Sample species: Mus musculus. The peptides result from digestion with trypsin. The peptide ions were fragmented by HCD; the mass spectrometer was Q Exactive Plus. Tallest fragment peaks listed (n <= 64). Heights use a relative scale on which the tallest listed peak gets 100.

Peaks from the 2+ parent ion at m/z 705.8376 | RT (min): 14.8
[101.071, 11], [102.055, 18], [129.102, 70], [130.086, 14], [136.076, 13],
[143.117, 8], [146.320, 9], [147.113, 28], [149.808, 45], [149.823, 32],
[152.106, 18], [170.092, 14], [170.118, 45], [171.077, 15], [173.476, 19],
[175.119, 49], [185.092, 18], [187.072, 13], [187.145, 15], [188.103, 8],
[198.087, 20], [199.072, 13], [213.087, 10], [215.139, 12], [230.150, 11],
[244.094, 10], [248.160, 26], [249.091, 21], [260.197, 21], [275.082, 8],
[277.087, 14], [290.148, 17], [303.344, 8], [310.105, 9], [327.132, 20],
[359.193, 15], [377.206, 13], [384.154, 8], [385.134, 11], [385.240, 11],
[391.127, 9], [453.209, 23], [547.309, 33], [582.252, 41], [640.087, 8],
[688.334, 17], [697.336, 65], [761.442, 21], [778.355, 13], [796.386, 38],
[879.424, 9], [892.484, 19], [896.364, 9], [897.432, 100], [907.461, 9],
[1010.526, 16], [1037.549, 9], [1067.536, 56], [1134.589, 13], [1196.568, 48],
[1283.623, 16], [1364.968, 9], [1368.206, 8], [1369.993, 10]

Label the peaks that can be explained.
y1 = 147.11, y2 = 248.16, y3 = 377.21, y5 = 547.31, y6 = 761.44, y7 = 892.48, y9 = 1134.59, b2 = 277.09, b3 = 391.13, b9++ = 582.25, y1-H2O = 129.10, y1-NH3 = 130.09, y2-H2O = 230.15, y3-H2O = 359.19, b2-CH4SO = 213.09, b3-CH4SO = 327.13, a2 = 249.09, imm Q = 101.07, imm E = 102.06

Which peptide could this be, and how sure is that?
M(ox)ENQMK(hib)GLETK
Probability correct: 90%

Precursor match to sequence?
With a calculated m/z of 705.8338, the error comes to +5.4 ppm.

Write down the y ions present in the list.
y1, y2, y3, y5, y6, y7 and y9.

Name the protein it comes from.
Noelin (Olfm1, O88998), residues 125 to 135.